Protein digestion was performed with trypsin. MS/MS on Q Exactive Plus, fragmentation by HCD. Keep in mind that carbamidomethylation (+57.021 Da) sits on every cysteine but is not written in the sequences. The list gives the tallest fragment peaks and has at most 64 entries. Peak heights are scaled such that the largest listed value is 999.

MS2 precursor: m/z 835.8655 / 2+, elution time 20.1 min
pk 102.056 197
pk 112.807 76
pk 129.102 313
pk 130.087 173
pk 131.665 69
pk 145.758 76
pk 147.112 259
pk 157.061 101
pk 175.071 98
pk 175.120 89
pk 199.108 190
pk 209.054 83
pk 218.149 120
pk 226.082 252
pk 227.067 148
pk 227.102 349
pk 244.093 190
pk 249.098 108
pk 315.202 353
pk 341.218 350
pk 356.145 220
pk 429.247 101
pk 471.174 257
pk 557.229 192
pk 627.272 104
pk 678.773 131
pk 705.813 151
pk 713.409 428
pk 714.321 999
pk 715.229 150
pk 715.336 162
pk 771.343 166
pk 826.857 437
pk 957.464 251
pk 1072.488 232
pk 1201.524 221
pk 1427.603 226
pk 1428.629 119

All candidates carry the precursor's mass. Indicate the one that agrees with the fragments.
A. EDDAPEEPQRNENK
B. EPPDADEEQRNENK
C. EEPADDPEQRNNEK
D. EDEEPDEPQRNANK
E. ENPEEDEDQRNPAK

E: ENPEEDEDQRNPAK. Compare the matched b and y ions: 2 for A, 3 for B, 3 for C, 3 for D and 12 for E.

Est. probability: 99%
Peak labels:
m/z 102.056: a1
m/z 129.102: y1-H2O
m/z 130.087: y1-NH3
m/z 147.112: y1
m/z 199.108: internal PE-CO
m/z 218.149: y2
m/z 226.082: b2-H2O
m/z 227.067: b2-NH3
m/z 227.102: internal PE
m/z 244.093: b2
m/z 315.202: y3
m/z 356.145: internal PEE
m/z 429.247: y4
m/z 471.174: internal PEED
m/z 678.773: b11^2
m/z 705.813: y12-NH3^2
m/z 713.409: y6
m/z 714.321: y12^2
m/z 771.343: y13^2
m/z 826.857: prec-H2O^2
m/z 957.464: y8
m/z 1072.488: y9
m/z 1201.524: y10